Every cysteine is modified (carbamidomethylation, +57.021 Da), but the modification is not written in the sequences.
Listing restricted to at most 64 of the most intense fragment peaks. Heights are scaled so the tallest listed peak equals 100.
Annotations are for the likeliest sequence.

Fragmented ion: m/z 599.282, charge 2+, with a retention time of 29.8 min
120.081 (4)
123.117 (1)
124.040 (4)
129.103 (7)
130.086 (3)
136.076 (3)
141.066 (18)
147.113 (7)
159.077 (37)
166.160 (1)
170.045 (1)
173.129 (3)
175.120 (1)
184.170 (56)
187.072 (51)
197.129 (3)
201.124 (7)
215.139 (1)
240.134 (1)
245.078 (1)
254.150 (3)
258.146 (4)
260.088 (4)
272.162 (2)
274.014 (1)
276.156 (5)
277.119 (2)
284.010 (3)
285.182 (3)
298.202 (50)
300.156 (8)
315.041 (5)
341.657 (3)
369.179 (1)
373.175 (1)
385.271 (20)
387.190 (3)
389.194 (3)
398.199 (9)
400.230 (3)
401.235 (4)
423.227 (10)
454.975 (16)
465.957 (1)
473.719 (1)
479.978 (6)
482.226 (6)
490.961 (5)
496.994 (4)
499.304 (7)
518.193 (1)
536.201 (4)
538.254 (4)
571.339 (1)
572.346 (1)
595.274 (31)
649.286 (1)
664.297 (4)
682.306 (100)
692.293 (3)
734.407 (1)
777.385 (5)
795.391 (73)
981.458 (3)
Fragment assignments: y3 +FTR 423.227, y4 +N[+0.9840] 538.254, y5 +G 595.274, y6 +S 682.306, y6 2+ 341.657, y7 +I 795.391, y7 2+ 398.199, y6-H2O 664.297, y7-H2O 777.385, y7-H2O 2+ 389.194, imm F 120.081
Call: CLEISGN[+0.9840]FTR (prob. 0.90)
Modifications: deamidation on N7 | Elemental formula: C50H80N14O18S | Observed mass: 1196.549 Da | Stretches of unproven order: C1-E3, F8-R10

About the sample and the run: The sample under study is from Homo sapiens. MS/MS fragmentation: HCD.